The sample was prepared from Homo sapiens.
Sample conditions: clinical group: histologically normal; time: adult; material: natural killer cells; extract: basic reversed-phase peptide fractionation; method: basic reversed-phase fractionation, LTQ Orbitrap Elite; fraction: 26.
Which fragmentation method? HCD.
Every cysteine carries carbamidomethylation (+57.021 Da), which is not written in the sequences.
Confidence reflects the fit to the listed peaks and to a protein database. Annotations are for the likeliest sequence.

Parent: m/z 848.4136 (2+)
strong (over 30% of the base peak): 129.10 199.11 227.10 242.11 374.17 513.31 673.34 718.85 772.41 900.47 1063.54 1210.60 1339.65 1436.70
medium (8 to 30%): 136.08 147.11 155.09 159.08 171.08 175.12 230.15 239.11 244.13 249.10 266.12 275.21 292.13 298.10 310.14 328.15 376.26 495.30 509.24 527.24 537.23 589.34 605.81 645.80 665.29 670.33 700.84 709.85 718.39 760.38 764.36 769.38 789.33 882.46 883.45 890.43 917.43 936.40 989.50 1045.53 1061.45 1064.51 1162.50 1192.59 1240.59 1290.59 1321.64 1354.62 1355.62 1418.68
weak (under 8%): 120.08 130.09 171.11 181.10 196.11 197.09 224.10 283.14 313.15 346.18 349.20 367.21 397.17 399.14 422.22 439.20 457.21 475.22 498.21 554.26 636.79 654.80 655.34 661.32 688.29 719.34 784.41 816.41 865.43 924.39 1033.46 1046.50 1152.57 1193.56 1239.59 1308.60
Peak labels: 227.10 int PE | 718.85 y11^2 | 1436.70 y11 | 1063.54 y8 | 1210.60 y9 | 673.34 y5 | 374.17 int PEF | 199.11 int TP | 772.41 y6 | 900.47 y7 | 242.11 b3-H2O | 1339.65 y10 | 129.10 y1-H2O | 513.31 y4 | 883.45 y7-NH3 | 275.21 y2 | 376.26 y3 | 310.14 int TPE-H2O | 605.81 y9^2 | 665.29 int PEFYQ | 709.85 y11-H2O^2 | 298.10 int CH | 328.15 int TPE | 882.46 y7-H2O | 1192.59 y9-H2O | 1418.68 y11-H2O | 147.11 y1 | 527.24 int CHTK | 764.36 int PEFYQV | 769.38 y12^2 | 1321.64 y10-H2O | 230.15 int TK | 495.30 y4-H2O | 292.13 int YQ | 760.38 y12-H2O^2 | 537.23 int PEFY | 1045.53 y8-H2O | 239.11 int HT | 159.08 b2 | 136.08 imm Y | 670.33 y10^2 | 399.14 int CHT | 439.20 int FYQ | 661.32 y10-H2O^2 | 498.21 int VCHT | 349.20 int HTK-H2O | 655.34 y5-H2O | 397.17 int VCH | 171.11 int TP-CO | 475.22 int TPEF | 367.21 int HTK | 120.08 imm F | 181.10 int TP-H2O | 130.09 y1-NH3
Call: ASTPEFYQVCHTKK
Confidence: 0.99
Modified residues: only the fixed ones
Formula: C75H114N20O23S
Calculated monoisotopic mass: 1694.8086 Da
Explained intensity: 75%
Source protein: Actin-related protein 3 (ACTR3, P61158)
Protein's organism: Homo sapiens
Neutral mass: 1694.813 Da
Order not fixed by the main ion series: A1-S2